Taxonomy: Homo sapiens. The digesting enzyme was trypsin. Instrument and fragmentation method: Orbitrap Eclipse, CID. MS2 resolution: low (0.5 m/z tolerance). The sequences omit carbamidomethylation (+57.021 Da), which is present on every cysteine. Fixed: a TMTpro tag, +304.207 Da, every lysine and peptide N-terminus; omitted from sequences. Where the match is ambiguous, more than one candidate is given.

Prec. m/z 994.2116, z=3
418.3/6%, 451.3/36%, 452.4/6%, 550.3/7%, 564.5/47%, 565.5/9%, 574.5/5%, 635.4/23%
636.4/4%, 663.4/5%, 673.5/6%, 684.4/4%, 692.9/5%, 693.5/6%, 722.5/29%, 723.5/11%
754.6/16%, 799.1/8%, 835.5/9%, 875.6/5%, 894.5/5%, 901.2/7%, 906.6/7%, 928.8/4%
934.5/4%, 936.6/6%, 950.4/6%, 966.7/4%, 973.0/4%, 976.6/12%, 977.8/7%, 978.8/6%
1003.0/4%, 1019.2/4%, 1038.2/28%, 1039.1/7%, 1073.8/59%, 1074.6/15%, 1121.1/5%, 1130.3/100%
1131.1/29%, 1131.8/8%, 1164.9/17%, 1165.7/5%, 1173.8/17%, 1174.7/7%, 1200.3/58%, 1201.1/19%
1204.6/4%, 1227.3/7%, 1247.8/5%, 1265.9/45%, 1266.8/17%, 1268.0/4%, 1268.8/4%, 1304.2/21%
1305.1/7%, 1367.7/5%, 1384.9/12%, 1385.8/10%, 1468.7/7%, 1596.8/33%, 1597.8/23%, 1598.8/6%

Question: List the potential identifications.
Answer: IGVVGGCQEYTGAPYFAAISALK
Posterior probability: 99%

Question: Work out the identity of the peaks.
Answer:
418.3	b1+
451.3	y1+
452.4	y1+ isotope
564.5	y2+
565.5	y2+ isotope
574.5	b3+
635.4	y3+
636.4	y3+ isotope
673.5	b4+
692.9	y10++
722.5	y4+
723.5	y4+ isotope
754.6	b12-H2O++
799.1	b13++
835.5	y5+
906.6	y6+
1038.2	b17++
1073.8	b18++
1121.1	b19-H2O++
1130.3	b19++
1164.9	b20-H2O++
1173.8	b20++
1200.3	b21-H2O++
1265.9	b22++
1367.7	b10+
1384.9	y10+
1385.8	y10+ isotope
1468.7	b11+
1596.8	b13+
1597.8	b13+ isotope